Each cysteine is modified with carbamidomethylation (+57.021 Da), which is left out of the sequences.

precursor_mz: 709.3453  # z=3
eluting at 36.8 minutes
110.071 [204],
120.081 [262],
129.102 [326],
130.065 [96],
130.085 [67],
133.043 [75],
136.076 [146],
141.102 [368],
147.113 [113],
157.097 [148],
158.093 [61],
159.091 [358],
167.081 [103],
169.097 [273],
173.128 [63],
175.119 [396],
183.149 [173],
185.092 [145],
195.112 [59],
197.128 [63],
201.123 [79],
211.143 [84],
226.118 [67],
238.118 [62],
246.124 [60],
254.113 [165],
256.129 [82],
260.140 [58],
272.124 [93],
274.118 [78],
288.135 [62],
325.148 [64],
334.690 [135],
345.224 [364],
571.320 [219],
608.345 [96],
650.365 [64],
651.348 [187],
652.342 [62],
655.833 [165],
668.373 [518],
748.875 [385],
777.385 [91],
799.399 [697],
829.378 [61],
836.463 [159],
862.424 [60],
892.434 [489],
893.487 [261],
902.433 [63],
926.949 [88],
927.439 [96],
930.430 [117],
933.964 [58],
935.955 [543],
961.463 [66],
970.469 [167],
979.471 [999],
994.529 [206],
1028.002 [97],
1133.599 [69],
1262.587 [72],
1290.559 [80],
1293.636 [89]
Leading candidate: APSSWTWCRTGPAPPEGLR
Match confidence: firm
Close rivals: -
Modified residues: only the fixed ones; Elemental formula: C94H140N28O27S; Mass error: -1.1 ppm; Bonds covered: 14 of 18; Residues the ladder does not order: C8-R9, P12-A13, P15-E16, G17-L18
Explained peaks:
175.119 y1
345.224 y3
571.320 y5
668.373 y6
334.690 y6 2+
836.463 y8
893.487 y9
994.529 y10
655.833 y12 2+
748.875 y13 2+
799.399 y14 2+
892.434 y15 2+
935.955 y16 2+
979.471 y17 2+
1028.002 y18 2+
169.097 b2
256.129 b3
1290.559 b11
158.093 y1-NH3
650.365 y6-H2O
651.348 y6-NH3
1133.599 y11-NH3
1293.636 y12-NH3
926.949 y16-H2O 2+
927.439 y16-NH3 2+
970.469 y17-H2O 2+
238.118 b3-H2O
325.148 b4-H2O
141.102 a2
157.097 int PS-CO
167.081 int PS-H2O
185.092 int PS
195.112 int PP
226.118 int GPA
246.124 int SW-CO
254.113 int PSS-H2O
260.140 int WT-CO
272.124 int PSS
274.118 int SW
288.135 int WT
133.043 C(cam) immonium
159.091 W immonium

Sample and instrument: Precursors were fragmented using HCD. These are synthetic peptides, not a digest.